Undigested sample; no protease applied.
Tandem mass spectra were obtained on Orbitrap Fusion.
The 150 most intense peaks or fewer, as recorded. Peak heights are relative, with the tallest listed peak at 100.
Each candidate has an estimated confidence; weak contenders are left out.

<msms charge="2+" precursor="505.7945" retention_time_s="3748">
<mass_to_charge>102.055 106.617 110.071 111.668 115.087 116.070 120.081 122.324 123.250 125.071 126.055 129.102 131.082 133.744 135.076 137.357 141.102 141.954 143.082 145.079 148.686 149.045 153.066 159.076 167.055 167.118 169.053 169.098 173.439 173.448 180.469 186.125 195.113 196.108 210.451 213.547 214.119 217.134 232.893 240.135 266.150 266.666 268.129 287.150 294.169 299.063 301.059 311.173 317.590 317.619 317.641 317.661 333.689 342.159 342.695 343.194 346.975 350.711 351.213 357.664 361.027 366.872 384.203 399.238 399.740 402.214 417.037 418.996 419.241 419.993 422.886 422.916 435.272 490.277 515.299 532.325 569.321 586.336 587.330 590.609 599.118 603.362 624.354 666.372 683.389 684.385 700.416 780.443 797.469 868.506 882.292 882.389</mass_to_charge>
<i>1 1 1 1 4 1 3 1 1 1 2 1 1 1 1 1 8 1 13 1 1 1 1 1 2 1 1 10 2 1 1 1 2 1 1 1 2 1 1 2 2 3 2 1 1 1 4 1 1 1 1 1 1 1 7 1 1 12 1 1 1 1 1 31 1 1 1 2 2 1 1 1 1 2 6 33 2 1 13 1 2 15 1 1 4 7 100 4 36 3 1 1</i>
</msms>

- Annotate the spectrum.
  {"115.087": "a2", "120.081": "Imm-F", "125.071": "b2-H2O", "141.102": "internal AP-CO", "143.082": "b2", "167.118": "internal PP-CO", "169.098": "internal AP", "186.125": "a3", "195.113": "internal PP", "196.108": "b3-H2O", "214.119": "b3", "240.135": "internal AAP", "266.150": "internal APP", "311.173": "b4", "350.711": "y6²⁺", "351.213": "y6²⁺ iso1", "399.238": "y7²⁺", "399.740": "y7²⁺ iso1", "435.272": "y3", "515.299": "y4-NH3", "532.325": "y4", "569.321": "internal PAPFR", "586.336": "y5-NH3", "603.362": "y5", "666.372": "internal PPAPFR", "683.389": "y6-NH3", "700.416": "y6", "780.443": "y7-NH3", "797.469": "y7", "868.506": "y8"}

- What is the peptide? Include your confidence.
  AAAPPAPFRL
Confidence: 99%

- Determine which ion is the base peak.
  The peak at m/z 700.416 is assigned to y6, which represents the last 6 residues (PAPFRL), charge 1+.

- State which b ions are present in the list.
  b2, b3 and b4.